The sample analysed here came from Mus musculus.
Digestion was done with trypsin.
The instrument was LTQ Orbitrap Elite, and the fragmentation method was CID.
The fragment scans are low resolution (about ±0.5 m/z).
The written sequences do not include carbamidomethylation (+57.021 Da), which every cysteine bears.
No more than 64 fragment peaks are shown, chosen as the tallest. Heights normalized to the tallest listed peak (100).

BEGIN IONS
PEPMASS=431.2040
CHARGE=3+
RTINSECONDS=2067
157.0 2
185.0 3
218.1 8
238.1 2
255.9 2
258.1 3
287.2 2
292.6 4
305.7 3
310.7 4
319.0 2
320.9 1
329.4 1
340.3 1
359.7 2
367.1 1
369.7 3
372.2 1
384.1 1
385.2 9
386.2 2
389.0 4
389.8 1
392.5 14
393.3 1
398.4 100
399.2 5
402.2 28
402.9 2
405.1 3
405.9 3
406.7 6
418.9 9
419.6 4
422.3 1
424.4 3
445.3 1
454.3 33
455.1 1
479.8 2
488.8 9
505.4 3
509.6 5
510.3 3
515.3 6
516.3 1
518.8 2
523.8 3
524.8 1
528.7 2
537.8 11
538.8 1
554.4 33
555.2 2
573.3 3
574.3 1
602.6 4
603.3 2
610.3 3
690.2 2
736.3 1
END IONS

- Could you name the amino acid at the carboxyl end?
  Residue: lysine (K).

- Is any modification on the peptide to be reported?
  Yes - phosphorylation on S7.

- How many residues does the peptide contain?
  It has 12 residues.

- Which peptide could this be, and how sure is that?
  SPAEPKS(+79.97)PAEAK
Estimated confidence: secure

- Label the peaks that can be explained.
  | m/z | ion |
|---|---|
| 218.1 | y2 +AK |
| 515.3 | y5 +PAE |
| 258.1 | y5^2+ |
| 454.3 | y8^2+ +PKS(+79.97) |
| 518.8 | y9^2+ +E |
| 554.4 | y10^2+ +A |
| 402.2 | y11^3+ +P |
| 185.0 | b2 +SP |
| 385.2 | b4 +AE |
| 610.3 | b6 +PK |
| 305.7 | b6^2+ |
| 537.8 | b10^2+ |
| 573.3 | b11^2+ +A |
| 292.6 | y6-H3PO4^2+ |
| 505.4 | y10-H3PO4^2+ |
| 424.4 | b9-H3PO4^2+ |
| 488.8 | b10-H3PO4^2+ |
| 157.0 | a2 |
| 398.4 | precursor-H3PO4^3+ |
| 386.2 | b4 M+1 |
| 516.3 | y5 M+1 |

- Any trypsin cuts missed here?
  Yes; the enzyme missed 1, after K6.

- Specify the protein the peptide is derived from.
  Neurofilament heavy polypeptide (Nefh, P19246), residues 565 to 576.